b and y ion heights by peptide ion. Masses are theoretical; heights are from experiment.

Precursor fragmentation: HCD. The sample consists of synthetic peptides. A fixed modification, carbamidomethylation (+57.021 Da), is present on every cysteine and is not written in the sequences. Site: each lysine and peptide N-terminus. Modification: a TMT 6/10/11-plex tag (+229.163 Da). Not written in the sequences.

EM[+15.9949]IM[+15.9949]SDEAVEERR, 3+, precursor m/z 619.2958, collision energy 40
166.114 | 77 y2++; 175.119 | 66 y1; 230.635 | 36 y3++; 295.156 | 5 y4++; 331.220 | 45 y2; 344.690 | 11 y5++
359.213 | 37 b1; 380.209 | 46 y6++; 444.730 | 100 y7++; 460.263 | 12 y3; 502.244 | 18 y8++; 506.248 | 29 b2
545.760 | 11 y9++; 589.305 | 12 y4; 619.332 | 26 b3; 688.374 | 9 y5; 759.411 | 9 y6; 766.368 | 4 b4
888.453 | 10 y7; 968.427 | 3 b6; 1003.480 | 2 y8; 1090.512 | 5 y9

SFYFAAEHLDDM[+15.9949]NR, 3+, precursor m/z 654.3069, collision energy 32
175.119 | 13 y1; 289.162 | 5 y2; 317.202 | 5 b1; 436.197 | 20 y3; 458.701 | 48 y7++; 464.271 | 17 b2
523.222 | 7 y8++; 551.224 | 18 y4; 558.741 | 9 y9++; 591.793 | 69 b8++; 594.259 | 4 y10++; 627.334 | 68 b3
666.251 | 53 y5; 667.793 | 2 y11++; 705.848 | 19 b10++; 763.362 | 24 b11++; 774.402 | 62 b4; 779.335 | 57 y6
845.440 | 66 b5; 893.901 | 2 b13++; 916.477 | 54 b6; 1045.519 | 100 b7; 1116.474 | 6 y9; 1187.511 | 4 y10
1334.579 | 2 y11

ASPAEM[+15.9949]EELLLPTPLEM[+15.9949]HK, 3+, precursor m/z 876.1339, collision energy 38
257.171 | 4 y2++; 301.207 | 10 b1; 330.689 | 4 y3++; 376.276 | 40 y1; 388.239 | 39 b2; 395.210 | 5 y4++
451.752 | 6 y5++; 485.292 | 1 b3; 500.278 | 57 y6++; 513.335 | 41 y2; 550.802 | 6 y7++; 556.329 | 65 b4
599.329 | 14 y8++; 655.871 | 5 y9++; 660.370 | 12 y3; 685.372 | 100 b5; 789.413 | 8 y4; 832.407 | 30 b6
902.497 | 2 y5; 961.450 | 12 b7; 999.549 | 17 y6; 1090.492 | 39 b8; 1100.597 | 3 y7; 1197.650 | 25 y8
1203.576 | 20 b9; 1310.734 | 3 y9; 1316.661 | 10 b10; 1429.745 | 3 b11

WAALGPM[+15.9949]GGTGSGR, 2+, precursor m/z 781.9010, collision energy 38
175.119 | 27 y1; 232.140 | 12 y2; 319.172 | 4 y3; 376.194 | 22 y4; 416.250 | 79 b1; 477.242 | 5 y5
487.287 | 79 b2; 534.263 | 5 y6; 558.324 | 100 b3; 591.284 | 22 y7; 671.408 | 52 b4; 728.429 | 51 b5
825.482 | 3 b6; 835.373 | 3 y9; 892.394 | 6 y10; 1005.478 | 2 y11; 1147.552 | 5 y13

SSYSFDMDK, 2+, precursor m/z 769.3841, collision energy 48
317.202 | 100 b1; 376.276 | 85 y1; 404.234 | 92 b2; 491.303 | 15 y2; 567.298 | 43 b3; 622.343 | 25 y3
654.330 | 30 b4; 737.370 | 7 y4; 801.398 | 4 b5; 916.425 | 29 b6